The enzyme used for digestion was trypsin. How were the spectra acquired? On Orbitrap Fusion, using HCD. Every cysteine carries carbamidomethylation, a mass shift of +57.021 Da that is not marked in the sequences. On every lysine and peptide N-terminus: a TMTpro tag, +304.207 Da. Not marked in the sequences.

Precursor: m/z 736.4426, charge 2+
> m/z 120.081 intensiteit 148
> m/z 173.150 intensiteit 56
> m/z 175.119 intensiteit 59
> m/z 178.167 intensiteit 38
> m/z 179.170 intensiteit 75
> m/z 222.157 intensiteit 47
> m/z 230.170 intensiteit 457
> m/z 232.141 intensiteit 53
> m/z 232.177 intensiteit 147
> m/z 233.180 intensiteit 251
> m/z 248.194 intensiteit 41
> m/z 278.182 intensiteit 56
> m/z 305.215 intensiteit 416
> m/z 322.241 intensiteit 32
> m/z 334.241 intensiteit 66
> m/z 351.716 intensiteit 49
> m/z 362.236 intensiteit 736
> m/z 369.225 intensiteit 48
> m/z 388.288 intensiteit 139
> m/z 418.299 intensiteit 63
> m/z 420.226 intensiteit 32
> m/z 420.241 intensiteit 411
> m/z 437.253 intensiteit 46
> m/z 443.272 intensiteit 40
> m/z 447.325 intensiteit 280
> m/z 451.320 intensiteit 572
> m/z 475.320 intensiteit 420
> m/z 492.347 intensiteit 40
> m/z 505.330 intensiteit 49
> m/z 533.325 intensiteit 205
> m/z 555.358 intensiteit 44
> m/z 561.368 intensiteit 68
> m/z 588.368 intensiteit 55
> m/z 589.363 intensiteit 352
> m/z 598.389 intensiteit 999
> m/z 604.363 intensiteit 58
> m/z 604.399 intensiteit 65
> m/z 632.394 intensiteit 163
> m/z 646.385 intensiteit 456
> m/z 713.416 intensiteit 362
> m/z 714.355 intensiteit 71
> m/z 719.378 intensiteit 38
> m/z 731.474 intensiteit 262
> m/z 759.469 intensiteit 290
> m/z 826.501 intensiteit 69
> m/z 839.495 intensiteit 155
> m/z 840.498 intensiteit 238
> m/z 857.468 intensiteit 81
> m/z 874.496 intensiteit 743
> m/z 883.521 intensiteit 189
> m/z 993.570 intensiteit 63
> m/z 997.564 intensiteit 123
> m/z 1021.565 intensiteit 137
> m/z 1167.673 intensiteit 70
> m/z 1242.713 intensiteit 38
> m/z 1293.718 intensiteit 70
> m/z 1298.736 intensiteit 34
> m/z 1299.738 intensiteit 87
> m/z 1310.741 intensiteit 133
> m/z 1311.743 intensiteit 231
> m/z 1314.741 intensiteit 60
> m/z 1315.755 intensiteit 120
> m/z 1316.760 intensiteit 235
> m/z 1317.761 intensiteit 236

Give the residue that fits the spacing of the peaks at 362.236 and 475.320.
A residue mass of 113.084, that of leucine or isoleucine (L/I), matches the observed gap of 113.084.

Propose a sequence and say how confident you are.
GINGIDFK
Estimated confidence: 99%
Not ruled out: none close

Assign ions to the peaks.
120.08	immonium F
305.22	intact tag
334.24	a1
362.24	b1
447.33	a2
451.32	y1
475.32	b2
561.37	a3
589.36	b3
598.39	y2
646.39	b4
713.42	y3
731.47	a5
759.47	b5
826.50	y4
857.47	b6-NH3
874.50	b6
883.52	y5
993.57	a7
997.56	y6
1021.57	b7

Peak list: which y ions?
y1, y2, y3, y4, y5 and y6.